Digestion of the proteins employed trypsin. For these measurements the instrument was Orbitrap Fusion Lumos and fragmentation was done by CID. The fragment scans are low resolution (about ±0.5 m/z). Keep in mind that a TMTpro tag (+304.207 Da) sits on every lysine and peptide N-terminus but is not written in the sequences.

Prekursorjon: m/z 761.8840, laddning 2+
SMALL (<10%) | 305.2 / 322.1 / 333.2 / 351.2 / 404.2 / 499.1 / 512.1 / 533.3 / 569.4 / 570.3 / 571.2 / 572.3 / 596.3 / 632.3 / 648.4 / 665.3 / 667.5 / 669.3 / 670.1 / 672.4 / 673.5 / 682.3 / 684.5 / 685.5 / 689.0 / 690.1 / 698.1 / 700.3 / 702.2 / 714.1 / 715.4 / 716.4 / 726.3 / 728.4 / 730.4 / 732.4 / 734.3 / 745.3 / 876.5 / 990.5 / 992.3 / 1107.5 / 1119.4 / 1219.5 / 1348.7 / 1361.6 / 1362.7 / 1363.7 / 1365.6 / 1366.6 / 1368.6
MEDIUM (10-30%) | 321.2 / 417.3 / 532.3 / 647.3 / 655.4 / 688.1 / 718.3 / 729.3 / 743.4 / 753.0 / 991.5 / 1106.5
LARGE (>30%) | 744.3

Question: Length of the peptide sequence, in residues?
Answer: It contains 10 residues.

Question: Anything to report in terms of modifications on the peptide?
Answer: No, none to report.

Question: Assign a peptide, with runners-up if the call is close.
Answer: VEVEDDDLER (99%)

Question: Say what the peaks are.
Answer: 417.3 y3, 532.3 y4, 647.3 y5, 990.5 y8, 1119.4 y9, 404.2 b1, 533.3 b2, 632.3 b3, 876.5 b5, 991.5 b6, 1106.5 b7, 1219.5 b8, 1348.7 b9, 744.3 y6-H2O, 743.4 b4-H2O, 753.0 prec-H2O²⁺, 648.4 y5 13C, 992.3 b6 13C, 1107.5 b7 13C

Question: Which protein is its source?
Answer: LD23187p (Dmel\CG6686, Q95TU2), residues 647 to 656 (shared; other genes: 1).

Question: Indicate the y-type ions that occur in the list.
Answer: y3, y4, y5, y8 and y9.

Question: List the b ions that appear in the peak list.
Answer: b1, b2, b3, b5, b6, b7, b8 and b9.

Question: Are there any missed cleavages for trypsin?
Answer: It has none.